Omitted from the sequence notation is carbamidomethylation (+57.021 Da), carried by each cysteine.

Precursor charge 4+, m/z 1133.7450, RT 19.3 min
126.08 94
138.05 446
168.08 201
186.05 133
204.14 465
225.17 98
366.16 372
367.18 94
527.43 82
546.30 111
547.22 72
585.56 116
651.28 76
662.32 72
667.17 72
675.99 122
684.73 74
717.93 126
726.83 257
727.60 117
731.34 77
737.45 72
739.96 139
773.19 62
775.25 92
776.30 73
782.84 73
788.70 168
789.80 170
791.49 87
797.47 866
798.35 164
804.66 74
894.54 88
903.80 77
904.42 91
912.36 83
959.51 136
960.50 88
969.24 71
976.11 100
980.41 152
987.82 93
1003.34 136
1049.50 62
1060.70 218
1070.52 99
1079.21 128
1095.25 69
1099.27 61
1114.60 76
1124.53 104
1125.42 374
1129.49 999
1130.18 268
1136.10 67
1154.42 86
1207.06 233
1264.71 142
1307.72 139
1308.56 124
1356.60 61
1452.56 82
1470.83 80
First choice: HSQGLRDQGNQEQDPNISN(+0.98)GEEEEEKEPGEVGTHNDNQER via the M+1 peak
Est. probability: 0.85
PTMs: deamidation on N19
Theoretical neutral mass: 4529.9424 Da
Bonds covered: 14 of 39
Protein match: SPARC-like protein 1 (SPARCL1, Q14515)
Species: Homo sapiens
Precursor neutral mass: 4530.951 Da (M+1 peak)
Stretches of unproven order: H1-S2, Q3-E12, P15-I17, G20-K26, P28-E30, G32-T33, N35-D36, N37-R40
Fragment ions:
225.17,b2
546.30,y4
585.56,y10++
651.28,a6
662.32,b6-NH3
675.99,b12++
739.96,b13++
775.25,y6
791.49,y14++
797.47,b14++
804.66,y21+++
904.42,b8-H2O
912.36,y7
959.51,b17++
980.41,y26+++
1003.34,b18++
1060.70,b19++
1070.52,y9
1307.72,y23++
1452.56,y13

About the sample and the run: Sample: Homo sapiens. CSF (1 mL) taken before anesthetic administration, centrifuged within one hour, stored at -80 °C; label-free LC-MS/MS on an Orbitrap Fusion Lumos. Sample details: material: cerebrospinal fluid; clinical group: non-pregnant. Peptides were produced with trypsin as the protease. Run on Orbitrap Fusion Lumos, fragmented with HCD. MS2 resolution: low (0.5 m/z tolerance).